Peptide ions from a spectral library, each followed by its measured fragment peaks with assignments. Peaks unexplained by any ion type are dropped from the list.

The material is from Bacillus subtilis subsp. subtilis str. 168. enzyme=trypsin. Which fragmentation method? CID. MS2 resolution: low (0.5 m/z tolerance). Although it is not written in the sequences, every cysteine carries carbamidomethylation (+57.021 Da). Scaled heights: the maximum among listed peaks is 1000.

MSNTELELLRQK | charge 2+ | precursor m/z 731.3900
258.08 = 59 (y2-17)
275.18 = 61 (y2)
414.27 = 117 (y3-17)
416.25 = 125 (b4-18)
431.23 = 442 (y3)
434.22 = 83 (b4)
544.34 = 408 (y4)
563.24 = 94 (b5)
565.23 = 158 (y9(2+))
622.26 = 302 (y10(2+))
640.42 = 166 (y5-17)
641.37 = 61 (y5-17 iso1)
657.30 = 977 (y5)
658.49 = 341 (y5 iso1)
666.05 = 534 (y11(2+))
676.37 = 80 (b6)
722.43 = 1000 (precursor-18(2+))
768.46 = 65 (y6-18)
769.46 = 188 (y6-17)
786.52 = 696 (y6)
787.43 = 441 (y6 iso1)
882.56 = 144 (y7-17)
899.56 = 794 (y7)
900.54 = 478 (y7 iso1)
918.41 = 55 (b8)
1010.63 = 56 (y8-18)
1013.53 = 74 (b9-18)
1014.56 = 83 (b9-17)
1028.63 = 332 (y8)
1029.60 = 124 (y8 iso1)
1129.65 = 224 (y9)
1187.61 = 366 (b10)
1188.71 = 147 (b10 iso1)
1315.64 = 113 (b11)
ID confidence: firm

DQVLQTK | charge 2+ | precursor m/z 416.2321
129.04 = 37 (y1-18)
147.06 = 31 (y1)
226.11 = 101 (b2-18)
244.01 = 500 (b2)
248.10 = 95 (y2)
325.17 = 37 (b3-18)
343.12 = 260 (b3)
376.15 = 102 (y3)
377.01 = 18 (y3 iso1)
407.04 = 387 (precursor-18(2+))
456.22 = 81 (b4)
489.29 = 603 (y4)
490.28 = 13 (y4 iso1)
584.26 = 46 (b5)
588.37 = 1000 (y5)
589.37 = 66 (y5 iso1)
685.41 = 38 (b6)
ID confidence: firm

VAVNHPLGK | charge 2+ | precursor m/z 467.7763
147.14 = 60 (y1)
171.14 = 95 (b2)
204.14 = 79 (y2)
333.37 = 87 (y6(2+))
382.75 = 472 (y7(2+))
384.26 = 42 (b4)
414.31 = 252 (y4)
415.37 = 66 (y4 iso1)
418.38 = 441 (y8(2+))
458.57 = 1000 (precursor-18(2+))
521.19 = 187 (b5)
522.26 = 41 (b5 iso1)
551.49 = 109 (y5)
618.36 = 55 (b6)
665.41 = 306 (y6)
666.40 = 43 (y6 iso1)
731.41 = 120 (b7)
732.52 = 60 (b7 iso1)
764.48 = 363 (y7)
765.57 = 114 (y7 iso1)
788.49 = 73 (b8)
ID confidence: firm

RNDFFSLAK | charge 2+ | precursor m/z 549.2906
218.18 = 157 (y2)
331.24 = 64 (y3)
386.17 = 387 (b3)
400.35 = 39 (y4-18)
418.21 = 132 (y4)
540.18 = 701 (precursor-18(2+))
680.42 = 202 (b5)
681.49 = 58 (b5 iso1)
712.48 = 321 (y6)
713.53 = 182 (y6 iso1)
749.45 = 296 (b6-18)
750.50 = 149 (b6-18 iso1)
767.39 = 349 (b6)
768.40 = 145 (b6 iso1)
862.50 = 87 (b7-18)
880.46 = 696 (b7)
881.58 = 261 (b7 iso1)
941.55 = 69 (y8)
951.53 = 1000 (b8)
952.52 = 405 (b8 iso1)
ID confidence: firm